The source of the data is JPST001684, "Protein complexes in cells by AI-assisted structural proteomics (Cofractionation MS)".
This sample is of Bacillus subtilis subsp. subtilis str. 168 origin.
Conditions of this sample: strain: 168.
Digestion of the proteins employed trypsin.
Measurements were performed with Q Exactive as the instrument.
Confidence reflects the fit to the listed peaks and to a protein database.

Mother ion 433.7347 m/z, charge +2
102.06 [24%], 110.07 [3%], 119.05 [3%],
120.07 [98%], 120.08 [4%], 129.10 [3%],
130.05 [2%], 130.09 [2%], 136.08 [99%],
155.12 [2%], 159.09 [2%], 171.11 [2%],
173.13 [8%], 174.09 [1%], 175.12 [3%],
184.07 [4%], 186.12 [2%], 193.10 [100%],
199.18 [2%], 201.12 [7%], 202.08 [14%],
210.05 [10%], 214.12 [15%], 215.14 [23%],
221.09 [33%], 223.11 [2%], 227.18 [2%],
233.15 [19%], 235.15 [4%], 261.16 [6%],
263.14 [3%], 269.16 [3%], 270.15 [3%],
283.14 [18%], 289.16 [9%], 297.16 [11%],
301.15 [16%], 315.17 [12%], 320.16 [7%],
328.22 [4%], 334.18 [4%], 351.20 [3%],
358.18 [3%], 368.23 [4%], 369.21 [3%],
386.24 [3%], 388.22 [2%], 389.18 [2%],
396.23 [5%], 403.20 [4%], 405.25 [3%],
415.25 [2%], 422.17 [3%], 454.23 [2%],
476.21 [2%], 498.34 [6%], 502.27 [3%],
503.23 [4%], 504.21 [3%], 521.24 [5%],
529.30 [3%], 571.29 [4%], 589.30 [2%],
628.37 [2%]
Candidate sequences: {"GYVNSILT": 0.98}
Mods: none
Theoretical neutral mass: 865.4545 Da
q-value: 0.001
From protein: 1-deoxy-D-xylulose 5-phosphate reductoisomerase (dxr, O31753)
Location: 376-383
Order not shown by the fragments: G1-Y2, N4-S5
Annotated peaks:
- 120.07: y(1)
- 233.15: y(2)
- 221.09: b(2)
- 320.16: b(3)
- 521.24: b(5)
- 102.06: y(1)-H2O
- 215.14: y(2)-H2O
- 328.22: y(3)-H2O
- 415.25: y(4)-H2O
- 529.30: y(5)-H2O
- 628.37: y(6)-H2O
- 503.23: b(5)-H2O
- 504.21: b(5)-NH3
- 193.10: a(2)
- 173.13: internal SI-CO
- 174.09: internal NS-CO
- 184.07: internal NS-H2O
- 186.12: internal VN-CO
- 199.18: internal IL-CO
- 201.12: internal SI
- 202.08: internal NS
- 214.12: internal VN
- 227.18: internal IL
- 235.15: internal YV-CO
- 263.14: internal YV
- 283.14: internal VNS-H2O
- 297.16: internal NSI-H2O
- 301.15: internal VNS
- 315.17: internal NSI
- 136.08: Y immonium